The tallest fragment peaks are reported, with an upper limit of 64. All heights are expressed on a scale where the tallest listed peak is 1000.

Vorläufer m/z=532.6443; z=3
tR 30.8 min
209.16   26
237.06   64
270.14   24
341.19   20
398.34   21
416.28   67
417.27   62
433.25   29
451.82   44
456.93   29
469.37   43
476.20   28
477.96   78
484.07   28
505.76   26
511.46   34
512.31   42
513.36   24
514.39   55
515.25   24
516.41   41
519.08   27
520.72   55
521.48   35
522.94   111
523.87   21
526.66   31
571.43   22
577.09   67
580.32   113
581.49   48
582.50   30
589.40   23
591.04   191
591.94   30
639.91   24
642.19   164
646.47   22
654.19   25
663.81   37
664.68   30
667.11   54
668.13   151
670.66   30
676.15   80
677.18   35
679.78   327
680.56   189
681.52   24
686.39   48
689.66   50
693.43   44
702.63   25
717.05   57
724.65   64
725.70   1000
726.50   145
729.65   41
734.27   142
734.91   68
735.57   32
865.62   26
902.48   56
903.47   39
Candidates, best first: {"IRMHFIRILPGDK": "85%", "something else": "15%"}
Modified residues: none
Chemical formula: C73H122N22O16S
Precursor error: -1.2 ppm
Bond coverage: 5 of 12
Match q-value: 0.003
Fragment ions:
- 725.70: b12++
- 591.04: b9++
- 642.19: y6+
- 668.13: b11++
- 416.28: y4+
- 270.14: b2+

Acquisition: Biological source: Bacillus subtilis subsp. subtilis str. 168. Sample details: strain: 168 trp+; material: cells (intracellular proteins); extract: Lys-C digest; method: LTQ Orbitrap Elite, CID. Fragmentation: CID. Fragment tolerance: 0.5 m/z.